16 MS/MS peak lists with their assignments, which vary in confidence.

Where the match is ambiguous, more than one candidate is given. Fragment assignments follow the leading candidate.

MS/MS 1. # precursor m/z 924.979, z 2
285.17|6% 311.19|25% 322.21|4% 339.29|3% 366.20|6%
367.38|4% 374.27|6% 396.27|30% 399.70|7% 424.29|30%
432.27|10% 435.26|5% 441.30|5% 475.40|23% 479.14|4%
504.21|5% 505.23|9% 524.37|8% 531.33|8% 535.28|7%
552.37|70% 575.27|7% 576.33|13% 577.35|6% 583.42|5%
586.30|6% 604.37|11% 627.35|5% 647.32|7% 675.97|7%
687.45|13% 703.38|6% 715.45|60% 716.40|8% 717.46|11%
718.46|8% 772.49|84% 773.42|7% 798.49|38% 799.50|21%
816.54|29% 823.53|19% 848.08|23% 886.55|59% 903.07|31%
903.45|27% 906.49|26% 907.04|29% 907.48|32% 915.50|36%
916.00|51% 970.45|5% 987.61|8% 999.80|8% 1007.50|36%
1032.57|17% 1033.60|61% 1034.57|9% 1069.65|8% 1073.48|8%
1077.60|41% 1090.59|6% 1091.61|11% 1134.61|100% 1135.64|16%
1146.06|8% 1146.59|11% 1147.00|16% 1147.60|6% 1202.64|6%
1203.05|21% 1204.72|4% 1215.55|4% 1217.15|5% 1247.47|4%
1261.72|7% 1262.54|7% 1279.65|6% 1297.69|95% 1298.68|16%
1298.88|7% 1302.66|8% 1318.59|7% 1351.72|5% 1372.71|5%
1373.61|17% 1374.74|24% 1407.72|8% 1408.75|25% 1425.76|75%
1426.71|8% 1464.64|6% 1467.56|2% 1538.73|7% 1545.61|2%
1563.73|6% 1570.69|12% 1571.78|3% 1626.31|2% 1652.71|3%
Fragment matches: nothing assigned
Proposed sequence: unidentified

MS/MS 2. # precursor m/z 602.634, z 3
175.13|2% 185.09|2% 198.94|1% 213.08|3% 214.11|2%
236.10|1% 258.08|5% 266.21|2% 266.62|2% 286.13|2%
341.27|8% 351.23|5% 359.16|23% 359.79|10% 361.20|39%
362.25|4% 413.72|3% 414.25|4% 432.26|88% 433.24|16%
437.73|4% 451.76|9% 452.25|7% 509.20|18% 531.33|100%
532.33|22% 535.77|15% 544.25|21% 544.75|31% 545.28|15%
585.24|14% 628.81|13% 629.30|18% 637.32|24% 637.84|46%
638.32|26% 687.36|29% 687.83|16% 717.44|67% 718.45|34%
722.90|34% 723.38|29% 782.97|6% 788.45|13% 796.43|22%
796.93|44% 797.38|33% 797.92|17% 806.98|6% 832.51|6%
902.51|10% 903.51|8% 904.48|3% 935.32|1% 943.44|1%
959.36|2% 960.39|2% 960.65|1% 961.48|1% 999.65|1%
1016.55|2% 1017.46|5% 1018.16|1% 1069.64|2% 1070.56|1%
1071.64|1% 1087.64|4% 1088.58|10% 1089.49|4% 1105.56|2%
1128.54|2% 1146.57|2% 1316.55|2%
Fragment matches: nothing assigned
Proposed sequence: unassigned

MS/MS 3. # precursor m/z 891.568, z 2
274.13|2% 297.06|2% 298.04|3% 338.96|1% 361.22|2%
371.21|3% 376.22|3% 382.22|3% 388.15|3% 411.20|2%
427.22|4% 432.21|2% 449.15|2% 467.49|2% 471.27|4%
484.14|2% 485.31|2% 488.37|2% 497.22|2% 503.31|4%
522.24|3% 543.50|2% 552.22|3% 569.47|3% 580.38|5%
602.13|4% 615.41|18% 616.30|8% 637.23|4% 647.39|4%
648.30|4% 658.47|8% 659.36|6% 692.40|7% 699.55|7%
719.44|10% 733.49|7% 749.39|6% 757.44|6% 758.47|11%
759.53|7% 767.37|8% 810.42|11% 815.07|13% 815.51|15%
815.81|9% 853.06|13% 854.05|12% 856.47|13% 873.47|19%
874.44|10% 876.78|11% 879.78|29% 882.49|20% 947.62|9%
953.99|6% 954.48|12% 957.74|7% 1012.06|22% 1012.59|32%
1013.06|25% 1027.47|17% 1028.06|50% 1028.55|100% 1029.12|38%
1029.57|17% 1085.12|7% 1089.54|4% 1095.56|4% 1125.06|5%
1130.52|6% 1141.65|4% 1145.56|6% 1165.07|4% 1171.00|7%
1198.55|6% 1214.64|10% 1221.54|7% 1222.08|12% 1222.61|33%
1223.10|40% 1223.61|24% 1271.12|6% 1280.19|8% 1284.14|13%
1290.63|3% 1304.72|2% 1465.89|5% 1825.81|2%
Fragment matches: nothing assigned
Proposed sequence: unknown

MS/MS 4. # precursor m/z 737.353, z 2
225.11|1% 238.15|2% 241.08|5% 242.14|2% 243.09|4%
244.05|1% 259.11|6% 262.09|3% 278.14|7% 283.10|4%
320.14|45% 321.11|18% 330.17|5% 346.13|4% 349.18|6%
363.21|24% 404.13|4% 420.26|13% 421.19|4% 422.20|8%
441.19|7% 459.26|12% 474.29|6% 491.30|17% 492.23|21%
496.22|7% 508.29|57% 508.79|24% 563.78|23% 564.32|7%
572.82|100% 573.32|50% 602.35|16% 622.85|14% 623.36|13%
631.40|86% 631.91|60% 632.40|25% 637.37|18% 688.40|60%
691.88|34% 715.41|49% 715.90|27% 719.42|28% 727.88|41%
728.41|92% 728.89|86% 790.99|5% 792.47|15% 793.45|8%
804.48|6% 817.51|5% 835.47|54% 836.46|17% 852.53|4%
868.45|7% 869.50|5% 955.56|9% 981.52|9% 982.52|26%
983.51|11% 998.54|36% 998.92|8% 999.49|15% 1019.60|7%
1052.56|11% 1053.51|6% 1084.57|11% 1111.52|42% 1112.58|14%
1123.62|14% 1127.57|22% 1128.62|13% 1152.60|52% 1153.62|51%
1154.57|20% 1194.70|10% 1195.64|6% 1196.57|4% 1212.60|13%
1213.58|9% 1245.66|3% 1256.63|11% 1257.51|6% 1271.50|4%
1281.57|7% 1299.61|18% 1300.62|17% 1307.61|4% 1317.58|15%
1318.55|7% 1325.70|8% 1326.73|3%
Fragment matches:
262.09 y2 +SR
363.21 y3 +T
492.23 y4 +E
852.53 y7 +FGR
508.29 y8++ +Y
572.82 y9++ +E
637.37 y10++ +E
330.17 b3 +SLE
459.26 b4 +E
982.52 b8
1111.52 b9 +E
1212.60 b10 +T
1299.61 b11 +S
346.13 y3-NH3
474.29 y4-H2O
1127.57 y9-NH3
1256.63 y10-NH3
441.19 b4-H2O
1281.57 b11-H2O
1271.50 a11
728.41 precursor-H2O++
983.51 b8 isotope
1112.58 b9 isotope
1128.62 y9-NH3 isotope
1213.58 b10 isotope
1257.51 y10-NH3 isotope
1300.62 b11 isotope
Proposed sequence: SLEEYFGRETSR
Confidence: 0.98
Other candidates: none close
Mods: none
Chemical formula: C63H96N18O23
Explained intensity: 32%

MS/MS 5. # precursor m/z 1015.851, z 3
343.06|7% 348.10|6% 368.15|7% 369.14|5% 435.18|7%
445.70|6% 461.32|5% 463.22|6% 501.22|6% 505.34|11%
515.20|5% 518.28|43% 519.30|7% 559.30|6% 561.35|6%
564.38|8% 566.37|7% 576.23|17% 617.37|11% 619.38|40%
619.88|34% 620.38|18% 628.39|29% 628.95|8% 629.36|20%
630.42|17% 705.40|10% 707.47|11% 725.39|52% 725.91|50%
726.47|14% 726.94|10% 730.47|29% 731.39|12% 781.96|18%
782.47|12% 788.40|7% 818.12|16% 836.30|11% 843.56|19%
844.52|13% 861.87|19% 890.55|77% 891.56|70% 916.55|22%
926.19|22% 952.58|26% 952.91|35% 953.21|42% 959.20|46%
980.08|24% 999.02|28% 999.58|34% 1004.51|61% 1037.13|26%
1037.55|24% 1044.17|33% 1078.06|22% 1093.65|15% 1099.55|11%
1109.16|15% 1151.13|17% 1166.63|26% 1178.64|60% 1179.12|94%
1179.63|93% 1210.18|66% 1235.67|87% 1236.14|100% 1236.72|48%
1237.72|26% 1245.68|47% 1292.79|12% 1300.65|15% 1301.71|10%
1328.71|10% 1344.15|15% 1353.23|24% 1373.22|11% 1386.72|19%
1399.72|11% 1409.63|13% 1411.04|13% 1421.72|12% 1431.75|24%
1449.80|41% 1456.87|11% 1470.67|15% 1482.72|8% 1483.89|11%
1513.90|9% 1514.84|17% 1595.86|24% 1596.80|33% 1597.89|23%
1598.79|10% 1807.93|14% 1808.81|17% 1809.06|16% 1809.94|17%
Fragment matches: nothing assigned
Proposed sequence: no peptide assigned

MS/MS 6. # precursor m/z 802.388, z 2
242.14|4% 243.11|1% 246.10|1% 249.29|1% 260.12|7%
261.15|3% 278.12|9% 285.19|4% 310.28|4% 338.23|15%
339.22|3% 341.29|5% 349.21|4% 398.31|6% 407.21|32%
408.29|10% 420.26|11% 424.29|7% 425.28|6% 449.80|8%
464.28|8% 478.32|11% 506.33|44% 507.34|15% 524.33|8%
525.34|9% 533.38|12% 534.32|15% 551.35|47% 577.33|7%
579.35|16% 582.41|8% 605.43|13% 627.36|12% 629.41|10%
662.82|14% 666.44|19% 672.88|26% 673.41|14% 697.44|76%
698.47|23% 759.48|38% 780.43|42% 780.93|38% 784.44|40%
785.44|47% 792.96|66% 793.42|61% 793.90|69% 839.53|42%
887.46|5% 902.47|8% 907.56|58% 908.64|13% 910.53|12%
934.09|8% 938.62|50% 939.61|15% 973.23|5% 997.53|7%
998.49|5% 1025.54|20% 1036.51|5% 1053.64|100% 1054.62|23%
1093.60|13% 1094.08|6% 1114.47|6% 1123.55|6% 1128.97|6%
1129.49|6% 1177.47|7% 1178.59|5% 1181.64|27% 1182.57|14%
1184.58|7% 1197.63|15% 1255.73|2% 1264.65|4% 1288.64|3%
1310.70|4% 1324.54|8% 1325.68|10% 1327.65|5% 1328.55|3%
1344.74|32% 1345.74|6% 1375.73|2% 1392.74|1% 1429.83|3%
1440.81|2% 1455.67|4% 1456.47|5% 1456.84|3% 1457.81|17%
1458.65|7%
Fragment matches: nothing assigned
Proposed sequence: not identified

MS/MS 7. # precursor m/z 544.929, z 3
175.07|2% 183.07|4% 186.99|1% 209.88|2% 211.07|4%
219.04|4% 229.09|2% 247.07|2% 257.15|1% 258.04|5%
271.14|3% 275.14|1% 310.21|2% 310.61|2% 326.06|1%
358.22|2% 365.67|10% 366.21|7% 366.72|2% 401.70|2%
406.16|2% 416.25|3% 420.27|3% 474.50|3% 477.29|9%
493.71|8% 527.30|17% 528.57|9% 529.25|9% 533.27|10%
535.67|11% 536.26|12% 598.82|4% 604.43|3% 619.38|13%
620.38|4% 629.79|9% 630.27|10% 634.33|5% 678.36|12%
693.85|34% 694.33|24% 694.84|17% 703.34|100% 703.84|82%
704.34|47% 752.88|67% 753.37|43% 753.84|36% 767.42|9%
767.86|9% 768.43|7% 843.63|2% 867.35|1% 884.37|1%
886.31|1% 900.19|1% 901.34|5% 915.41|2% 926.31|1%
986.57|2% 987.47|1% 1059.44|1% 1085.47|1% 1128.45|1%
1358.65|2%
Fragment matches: nothing assigned
Proposed sequence: no confident match

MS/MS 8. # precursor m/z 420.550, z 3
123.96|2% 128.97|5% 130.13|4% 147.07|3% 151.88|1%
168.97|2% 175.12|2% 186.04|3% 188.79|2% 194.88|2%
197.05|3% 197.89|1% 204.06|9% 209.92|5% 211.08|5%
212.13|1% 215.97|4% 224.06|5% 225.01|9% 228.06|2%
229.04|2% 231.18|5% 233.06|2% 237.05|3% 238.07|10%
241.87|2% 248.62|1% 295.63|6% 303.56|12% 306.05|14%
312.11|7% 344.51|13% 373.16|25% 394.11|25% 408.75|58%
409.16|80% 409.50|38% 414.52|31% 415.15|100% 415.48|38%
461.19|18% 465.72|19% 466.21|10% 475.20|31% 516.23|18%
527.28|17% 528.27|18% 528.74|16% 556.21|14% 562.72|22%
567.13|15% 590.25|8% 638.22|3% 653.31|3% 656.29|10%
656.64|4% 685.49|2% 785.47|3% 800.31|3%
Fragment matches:
373.16 y6++
409.16 y7++ +A
466.21 y8++ +N
516.23 y9++ +T
229.04 b2 +EV
800.31 b7
312.11 b3-H2O
653.31 b6-H2O
414.52 precursor-H2O+++
Proposed sequence: EVTNAREEGVR
Confidence: 0.95
Other candidates: none close
Mods: none
Chemical formula: C50H86N18O20
Explained intensity: 23%

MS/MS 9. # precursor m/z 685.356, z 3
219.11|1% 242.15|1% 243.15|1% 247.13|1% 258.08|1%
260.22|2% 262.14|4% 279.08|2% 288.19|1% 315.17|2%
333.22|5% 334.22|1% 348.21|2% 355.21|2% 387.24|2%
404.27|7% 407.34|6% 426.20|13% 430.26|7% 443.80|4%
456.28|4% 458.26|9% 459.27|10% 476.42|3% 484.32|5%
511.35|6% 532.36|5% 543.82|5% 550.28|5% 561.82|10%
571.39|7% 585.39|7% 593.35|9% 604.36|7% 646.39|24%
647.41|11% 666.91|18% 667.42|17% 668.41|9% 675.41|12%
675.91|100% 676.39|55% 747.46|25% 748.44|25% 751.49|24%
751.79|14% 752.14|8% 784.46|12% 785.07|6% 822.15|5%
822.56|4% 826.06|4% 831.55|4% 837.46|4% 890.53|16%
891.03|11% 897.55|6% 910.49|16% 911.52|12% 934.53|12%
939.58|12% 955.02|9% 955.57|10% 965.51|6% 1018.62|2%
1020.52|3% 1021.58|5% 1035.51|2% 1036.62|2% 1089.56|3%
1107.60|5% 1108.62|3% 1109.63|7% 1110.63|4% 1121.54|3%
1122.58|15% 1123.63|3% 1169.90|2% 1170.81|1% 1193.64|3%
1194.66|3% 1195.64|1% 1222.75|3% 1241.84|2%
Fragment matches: nothing assigned
Proposed sequence: unassigned

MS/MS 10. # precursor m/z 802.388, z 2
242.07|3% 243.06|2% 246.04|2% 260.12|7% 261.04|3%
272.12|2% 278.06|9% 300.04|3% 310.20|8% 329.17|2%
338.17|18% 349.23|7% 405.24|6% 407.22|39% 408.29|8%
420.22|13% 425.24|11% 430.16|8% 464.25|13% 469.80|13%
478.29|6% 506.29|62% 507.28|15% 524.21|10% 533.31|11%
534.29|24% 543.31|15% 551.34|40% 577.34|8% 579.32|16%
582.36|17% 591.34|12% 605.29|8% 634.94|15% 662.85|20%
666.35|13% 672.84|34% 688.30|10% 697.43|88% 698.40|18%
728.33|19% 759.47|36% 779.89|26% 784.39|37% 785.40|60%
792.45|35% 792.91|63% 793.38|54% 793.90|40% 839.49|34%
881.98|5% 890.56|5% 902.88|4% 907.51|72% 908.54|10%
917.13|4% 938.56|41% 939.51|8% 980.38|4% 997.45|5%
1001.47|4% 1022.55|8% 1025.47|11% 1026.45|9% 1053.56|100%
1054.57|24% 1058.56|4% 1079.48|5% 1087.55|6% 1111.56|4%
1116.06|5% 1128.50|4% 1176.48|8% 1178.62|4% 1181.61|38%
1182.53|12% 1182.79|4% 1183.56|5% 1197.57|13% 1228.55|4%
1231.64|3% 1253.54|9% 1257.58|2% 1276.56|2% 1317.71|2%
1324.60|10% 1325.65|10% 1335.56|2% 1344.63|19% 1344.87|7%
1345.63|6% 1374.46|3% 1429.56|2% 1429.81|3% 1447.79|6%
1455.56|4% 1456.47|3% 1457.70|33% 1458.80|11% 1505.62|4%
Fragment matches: nothing assigned
Proposed sequence: no reliable match

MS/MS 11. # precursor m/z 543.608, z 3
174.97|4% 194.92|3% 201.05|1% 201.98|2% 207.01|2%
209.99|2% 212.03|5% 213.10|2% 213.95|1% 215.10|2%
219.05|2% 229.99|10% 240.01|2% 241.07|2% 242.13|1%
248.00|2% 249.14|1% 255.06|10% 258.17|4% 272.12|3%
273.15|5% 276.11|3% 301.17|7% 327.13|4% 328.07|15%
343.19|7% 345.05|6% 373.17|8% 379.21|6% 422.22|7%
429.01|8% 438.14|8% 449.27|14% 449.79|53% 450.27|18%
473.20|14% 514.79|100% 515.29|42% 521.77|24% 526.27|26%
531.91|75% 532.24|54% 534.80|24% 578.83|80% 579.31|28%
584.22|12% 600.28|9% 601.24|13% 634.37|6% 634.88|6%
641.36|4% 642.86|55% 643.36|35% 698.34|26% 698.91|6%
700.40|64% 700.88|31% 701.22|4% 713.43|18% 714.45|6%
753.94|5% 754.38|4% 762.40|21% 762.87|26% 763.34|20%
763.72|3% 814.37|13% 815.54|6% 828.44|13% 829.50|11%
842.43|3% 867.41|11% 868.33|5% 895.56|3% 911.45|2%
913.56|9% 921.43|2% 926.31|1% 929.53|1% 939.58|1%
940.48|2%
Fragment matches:
174.97 y1 +R
422.22 y7++
514.79 y9++ +GQ
578.83 y10++ +Q
642.86 y11++ +Q
429.01 y11+++
700.40 y12++ +D
229.99 b2 +DN
345.05 b3 +D
473.20 b4 +Q
601.24 b5 +Q
212.03 b2-H2O
327.13 b3-H2O
328.07 b3-NH3
584.22 b5-NH3 or b11-H2O++
Proposed sequence: DNDQQGQNIATLRR
Confidence: 0.98
Other candidates: none close
Mods: none
Chemical formula: C64H109N25O25
Explained intensity: 34%

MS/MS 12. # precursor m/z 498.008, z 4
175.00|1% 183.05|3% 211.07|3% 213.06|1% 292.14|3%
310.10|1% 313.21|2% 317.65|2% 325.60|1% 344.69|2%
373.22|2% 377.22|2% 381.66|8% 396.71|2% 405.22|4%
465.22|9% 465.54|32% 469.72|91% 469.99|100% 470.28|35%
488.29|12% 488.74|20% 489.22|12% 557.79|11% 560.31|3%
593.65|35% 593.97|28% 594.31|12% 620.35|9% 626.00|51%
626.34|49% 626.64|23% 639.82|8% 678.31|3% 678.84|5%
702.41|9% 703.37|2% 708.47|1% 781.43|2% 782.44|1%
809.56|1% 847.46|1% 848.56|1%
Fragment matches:
593.65 y17+++
211.07 b2 +LP
381.66 b8++
183.05 a2
626.00 y18+++ or b13-H2O++
Proposed sequence: LPGGTAHQLGAQHSARMEK
Confidence: 0.90
Other candidates: none close
Mods: none
Chemical formula: C83H137N29O26S
Explained intensity: 17%

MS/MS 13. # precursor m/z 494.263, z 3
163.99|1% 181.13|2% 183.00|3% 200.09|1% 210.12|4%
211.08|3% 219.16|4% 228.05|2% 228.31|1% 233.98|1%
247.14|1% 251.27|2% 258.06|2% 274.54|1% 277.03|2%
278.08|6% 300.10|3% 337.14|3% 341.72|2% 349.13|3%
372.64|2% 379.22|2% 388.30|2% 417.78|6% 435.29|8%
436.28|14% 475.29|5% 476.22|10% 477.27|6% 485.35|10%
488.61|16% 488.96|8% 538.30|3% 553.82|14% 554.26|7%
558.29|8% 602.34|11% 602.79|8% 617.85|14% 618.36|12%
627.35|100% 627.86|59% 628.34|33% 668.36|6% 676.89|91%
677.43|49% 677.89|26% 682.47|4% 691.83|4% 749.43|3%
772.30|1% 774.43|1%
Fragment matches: nothing assigned
Proposed sequence: unassigned

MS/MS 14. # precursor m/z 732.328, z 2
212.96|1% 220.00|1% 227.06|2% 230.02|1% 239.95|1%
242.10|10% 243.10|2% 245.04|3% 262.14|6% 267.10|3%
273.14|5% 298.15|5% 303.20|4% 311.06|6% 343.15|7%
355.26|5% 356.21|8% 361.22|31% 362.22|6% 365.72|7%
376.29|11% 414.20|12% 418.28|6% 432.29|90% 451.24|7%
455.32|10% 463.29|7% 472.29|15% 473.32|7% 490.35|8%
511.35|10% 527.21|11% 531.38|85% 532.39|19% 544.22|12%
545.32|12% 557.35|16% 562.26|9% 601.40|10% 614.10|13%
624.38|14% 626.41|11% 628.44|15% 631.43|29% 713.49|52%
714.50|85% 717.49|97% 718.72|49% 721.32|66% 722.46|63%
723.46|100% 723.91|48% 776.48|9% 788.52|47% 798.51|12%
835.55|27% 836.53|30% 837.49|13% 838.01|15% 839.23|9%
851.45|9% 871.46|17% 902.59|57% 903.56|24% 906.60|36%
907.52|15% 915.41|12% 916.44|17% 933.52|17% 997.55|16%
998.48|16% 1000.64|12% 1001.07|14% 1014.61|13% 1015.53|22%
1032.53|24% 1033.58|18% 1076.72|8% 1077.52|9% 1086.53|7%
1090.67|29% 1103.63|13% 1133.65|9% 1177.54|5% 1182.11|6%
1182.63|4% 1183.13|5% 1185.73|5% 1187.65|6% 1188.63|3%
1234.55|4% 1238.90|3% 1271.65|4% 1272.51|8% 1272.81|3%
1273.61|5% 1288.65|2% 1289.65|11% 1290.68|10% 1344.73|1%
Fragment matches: nothing assigned
Proposed sequence: no reliable match

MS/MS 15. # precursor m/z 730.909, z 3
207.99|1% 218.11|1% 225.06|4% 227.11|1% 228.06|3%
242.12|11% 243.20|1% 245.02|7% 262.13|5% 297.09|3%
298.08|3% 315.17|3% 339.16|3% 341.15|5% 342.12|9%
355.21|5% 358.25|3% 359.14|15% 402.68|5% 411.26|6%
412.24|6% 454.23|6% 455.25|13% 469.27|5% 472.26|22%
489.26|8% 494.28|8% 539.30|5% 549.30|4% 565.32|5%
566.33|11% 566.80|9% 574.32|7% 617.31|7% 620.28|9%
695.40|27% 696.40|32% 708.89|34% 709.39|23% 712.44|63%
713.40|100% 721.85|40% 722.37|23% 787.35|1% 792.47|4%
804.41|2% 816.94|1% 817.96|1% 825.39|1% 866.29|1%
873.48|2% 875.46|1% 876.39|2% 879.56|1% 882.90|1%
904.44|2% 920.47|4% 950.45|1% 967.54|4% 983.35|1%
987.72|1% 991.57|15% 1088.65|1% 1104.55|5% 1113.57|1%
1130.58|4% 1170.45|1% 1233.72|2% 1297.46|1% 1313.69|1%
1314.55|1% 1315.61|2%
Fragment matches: nothing assigned
Proposed sequence: unidentified

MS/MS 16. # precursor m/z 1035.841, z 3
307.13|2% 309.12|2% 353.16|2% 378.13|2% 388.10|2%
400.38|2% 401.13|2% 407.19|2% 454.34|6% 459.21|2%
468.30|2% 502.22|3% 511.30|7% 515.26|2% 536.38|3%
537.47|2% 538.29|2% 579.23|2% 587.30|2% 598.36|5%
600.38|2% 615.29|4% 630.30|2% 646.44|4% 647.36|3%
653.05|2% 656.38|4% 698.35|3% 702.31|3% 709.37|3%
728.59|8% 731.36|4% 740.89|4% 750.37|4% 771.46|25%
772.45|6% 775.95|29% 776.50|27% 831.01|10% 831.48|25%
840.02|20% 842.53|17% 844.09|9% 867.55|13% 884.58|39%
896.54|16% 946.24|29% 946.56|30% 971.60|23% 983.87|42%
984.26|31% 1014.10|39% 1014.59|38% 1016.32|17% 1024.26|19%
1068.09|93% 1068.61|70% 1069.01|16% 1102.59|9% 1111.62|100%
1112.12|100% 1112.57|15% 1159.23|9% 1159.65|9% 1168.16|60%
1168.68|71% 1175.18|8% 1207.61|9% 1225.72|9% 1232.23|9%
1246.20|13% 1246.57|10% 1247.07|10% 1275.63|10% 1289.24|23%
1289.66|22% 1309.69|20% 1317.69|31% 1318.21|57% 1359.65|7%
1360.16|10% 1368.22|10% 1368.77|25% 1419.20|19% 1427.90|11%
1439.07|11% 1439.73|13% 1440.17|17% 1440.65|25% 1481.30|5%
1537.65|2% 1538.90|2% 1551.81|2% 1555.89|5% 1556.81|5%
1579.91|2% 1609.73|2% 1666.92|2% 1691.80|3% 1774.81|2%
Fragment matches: nothing assigned
Proposed sequence: none found

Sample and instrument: Sample: Acidithiobacillus caldus. The digestion used trypsin. Recorded on LTQ Orbitrap Elite. Fragment masses are of low resolution, good to about 0.5 m/z.